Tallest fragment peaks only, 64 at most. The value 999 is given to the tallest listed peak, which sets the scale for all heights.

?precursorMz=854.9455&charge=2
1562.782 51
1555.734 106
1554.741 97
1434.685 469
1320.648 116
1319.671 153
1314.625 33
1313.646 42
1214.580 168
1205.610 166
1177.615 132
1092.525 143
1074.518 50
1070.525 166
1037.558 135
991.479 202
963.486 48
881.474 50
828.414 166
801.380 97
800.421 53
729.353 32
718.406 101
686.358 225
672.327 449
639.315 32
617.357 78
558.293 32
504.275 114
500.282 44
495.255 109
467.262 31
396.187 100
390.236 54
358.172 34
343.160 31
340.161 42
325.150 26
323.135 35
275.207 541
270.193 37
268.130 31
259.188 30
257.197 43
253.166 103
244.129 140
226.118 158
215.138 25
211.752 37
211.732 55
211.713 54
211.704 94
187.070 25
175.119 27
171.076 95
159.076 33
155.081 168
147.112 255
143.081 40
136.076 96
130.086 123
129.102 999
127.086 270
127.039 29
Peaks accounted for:
ion	m/z
y1 +K	147.112
y2 +K	275.207
y3 +D	390.236
y4 +N	504.275
y5 +L	617.357
y6 +T	718.406
y7 +Y	881.474
y9 +GV	1037.558
b2 +LR	270.193
b4 +TE	500.282
b6 +GD	672.327
b7 +G	729.353
b8 +V	828.414
b9 +Y	991.479
b10 +T	1092.525
b11 +L	1205.610
b12 +N	1319.671
b13 +D	1434.685
b14 +K	1562.782
y1-H2O	129.102
y1-NH3	130.086
y2-H2O	257.197
y12-H2O	1320.648
b2-NH3	253.166
b10-H2O	1074.518
a8	800.421
a9	963.486
a11	1177.615
internal-EG-CO	159.076
internal-EG	187.070
internal-TL	215.138
internal-DK	244.129
internal-LND	343.160
internal-NDK	358.172
Imm-Y	136.076
Candidate: LRTEGDGVYTLNDKK - 0.99
Chemical formula: C73H121N21O26
Precursor error: -1.6 ppm
Bond coverage: 11 of 14

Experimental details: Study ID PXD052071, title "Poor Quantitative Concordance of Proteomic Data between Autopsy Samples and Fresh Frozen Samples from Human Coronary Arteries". The sample comes from Homo sapiens. Conditions of this sample: material: left anterior descending coronary artery, distal segment. The peptides result from digestion with trypsin. The spectra come from Q Exactive HF, and fragmentation was by HCD.